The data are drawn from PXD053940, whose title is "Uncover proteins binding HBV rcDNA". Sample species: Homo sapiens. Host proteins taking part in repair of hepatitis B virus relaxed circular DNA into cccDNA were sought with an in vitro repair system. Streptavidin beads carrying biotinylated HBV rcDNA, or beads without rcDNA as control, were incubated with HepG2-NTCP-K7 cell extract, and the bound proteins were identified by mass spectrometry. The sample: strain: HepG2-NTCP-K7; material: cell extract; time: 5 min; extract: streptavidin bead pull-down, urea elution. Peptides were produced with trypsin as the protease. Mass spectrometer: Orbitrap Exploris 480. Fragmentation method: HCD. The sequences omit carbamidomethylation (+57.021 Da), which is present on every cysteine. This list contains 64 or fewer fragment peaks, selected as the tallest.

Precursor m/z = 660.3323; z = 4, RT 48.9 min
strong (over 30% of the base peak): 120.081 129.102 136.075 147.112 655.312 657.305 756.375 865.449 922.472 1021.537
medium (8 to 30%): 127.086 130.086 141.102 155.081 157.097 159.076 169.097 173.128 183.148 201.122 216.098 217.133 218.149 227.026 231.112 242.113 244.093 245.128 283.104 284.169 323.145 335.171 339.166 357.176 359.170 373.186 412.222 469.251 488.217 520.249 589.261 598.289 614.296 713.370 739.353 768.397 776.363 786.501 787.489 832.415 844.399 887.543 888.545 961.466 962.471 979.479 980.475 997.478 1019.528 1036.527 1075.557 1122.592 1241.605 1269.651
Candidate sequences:
- YK[Carbamyl]GQHVPGSPFQFTVGPLGEGGAHK - toss-up
- [Carbamyl]-YKGQHVPGSPFQFTVGPLGEGGAHK - toss-up
Observed mass: 2637.300 Da
Fragment matches for the first candidate: 147.112 y1, 284.169 y2, 469.251 y5, 598.289 y6, 655.312 y7, 768.397 y8, 865.449 y9, 922.472 y10, 1021.537 y11, 1122.592 y12, 1269.651 y13, 335.171 b2, 520.249 b4, 657.305 b5, 756.375 b6, 997.478 b9, 1241.605 b11, 129.102 y1-H2O, 130.086 y1-NH3, 739.353 b6-NH3, 979.479 b9-H2O, 127.086 internal-PG-CO, 155.081 internal-PG, 157.097 internal-VG, 173.128 internal-TV-CO, 201.122 internal-TV, 217.133 internal-PF-CO, 242.113 internal-PGS, 244.093 internal-GEG, 245.128 internal-PF, 323.145 internal-GQH, 339.166 internal-PGSP, 357.176 internal-LGEG, 373.186 internal-PFQ, 120.081 Imm-F, 136.075 Imm-Y, 980.475 b9-H2O isotope